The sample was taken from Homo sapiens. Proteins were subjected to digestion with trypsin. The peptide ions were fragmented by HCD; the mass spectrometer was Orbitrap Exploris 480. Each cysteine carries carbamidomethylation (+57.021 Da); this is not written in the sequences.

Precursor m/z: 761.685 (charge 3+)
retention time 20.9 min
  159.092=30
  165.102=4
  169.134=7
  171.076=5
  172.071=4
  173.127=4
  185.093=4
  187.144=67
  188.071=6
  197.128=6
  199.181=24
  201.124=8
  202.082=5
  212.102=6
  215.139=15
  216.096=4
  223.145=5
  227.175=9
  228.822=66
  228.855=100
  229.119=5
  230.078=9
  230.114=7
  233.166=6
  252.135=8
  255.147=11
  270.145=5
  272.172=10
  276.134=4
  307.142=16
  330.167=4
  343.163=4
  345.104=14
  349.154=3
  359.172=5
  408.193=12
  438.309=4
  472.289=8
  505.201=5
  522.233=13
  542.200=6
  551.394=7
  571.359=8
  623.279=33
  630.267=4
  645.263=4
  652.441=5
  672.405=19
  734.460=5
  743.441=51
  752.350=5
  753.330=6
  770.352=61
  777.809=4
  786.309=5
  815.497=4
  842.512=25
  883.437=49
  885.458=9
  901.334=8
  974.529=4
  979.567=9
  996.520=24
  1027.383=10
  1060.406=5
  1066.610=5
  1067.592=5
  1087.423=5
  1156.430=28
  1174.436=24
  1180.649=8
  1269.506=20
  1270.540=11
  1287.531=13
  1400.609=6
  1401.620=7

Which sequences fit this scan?
FQDEHEDWSIIIFTNTCK (99%)

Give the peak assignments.
159.09 immonium W; 276.13 b2; 307.14 y2; 408.19 y3; 505.20 y4-NH3; 522.23 y4; 623.28 y5; 752.35 y6-H2O; 753.33 y6-NH3; 770.35 y6; 786.31 b6; 883.44 y7; 901.33 b7; 996.52 y8; 1087.42 b8; 1156.43 b9-H2O; 1174.44 b9; 1269.51 b10-H2O; 1287.53 b10; 1400.61 b11; 1401.62 b11 isotope

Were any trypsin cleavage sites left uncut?
None present.

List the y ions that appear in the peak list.
y2, y3, y4, y5, y6, y7 and y8.